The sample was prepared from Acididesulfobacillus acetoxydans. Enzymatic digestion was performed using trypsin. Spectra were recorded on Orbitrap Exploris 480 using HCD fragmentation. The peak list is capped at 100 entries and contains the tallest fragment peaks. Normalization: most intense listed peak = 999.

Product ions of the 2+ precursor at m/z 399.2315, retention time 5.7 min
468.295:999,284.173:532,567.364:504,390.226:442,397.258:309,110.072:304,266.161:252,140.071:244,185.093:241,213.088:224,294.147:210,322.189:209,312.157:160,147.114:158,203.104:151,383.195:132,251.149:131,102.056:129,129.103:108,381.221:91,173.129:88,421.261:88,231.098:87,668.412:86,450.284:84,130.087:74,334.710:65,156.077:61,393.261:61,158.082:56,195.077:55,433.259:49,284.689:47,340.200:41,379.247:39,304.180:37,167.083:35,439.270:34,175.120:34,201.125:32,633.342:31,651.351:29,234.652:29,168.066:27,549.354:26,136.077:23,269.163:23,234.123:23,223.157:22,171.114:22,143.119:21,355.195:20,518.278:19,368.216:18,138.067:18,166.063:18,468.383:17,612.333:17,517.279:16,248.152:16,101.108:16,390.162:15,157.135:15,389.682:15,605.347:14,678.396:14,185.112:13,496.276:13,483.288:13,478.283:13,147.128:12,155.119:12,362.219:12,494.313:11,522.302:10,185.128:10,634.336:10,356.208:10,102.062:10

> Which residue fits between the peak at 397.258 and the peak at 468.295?
Peak-to-peak difference 71.037; matches alanine (A), residue mass 71.037.

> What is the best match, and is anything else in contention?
{"ETVALHK": "confident"}

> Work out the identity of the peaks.
y4 (468.295); y2 (284.173); y5 (567.364); parent-H2O^2 (390.226); y3 (397.258); immonium H (110.072); y2-H2O (266.161); b2-H2O (213.088); ALH internal (322.189); b3-H2O (312.157); y1 (147.114); a2 (203.104); b4-H2O (383.195); a1 (102.056); y1-H2O (129.103); TV-CO internal (173.129); VALH internal (421.261); b2 (231.098); y6 (668.412); y4-H2O (450.284); y1-NH3 (130.087); y6^2 (334.710); y3-H2O (379.247); TV internal (201.125); b6-H2O (633.342); b6 (651.351); y4^2 (234.652); VA internal (171.114); VA-CO internal (143.119); immonium K (101.108); AL-CO internal (157.135); b5-H2O (496.276); AL internal (185.128)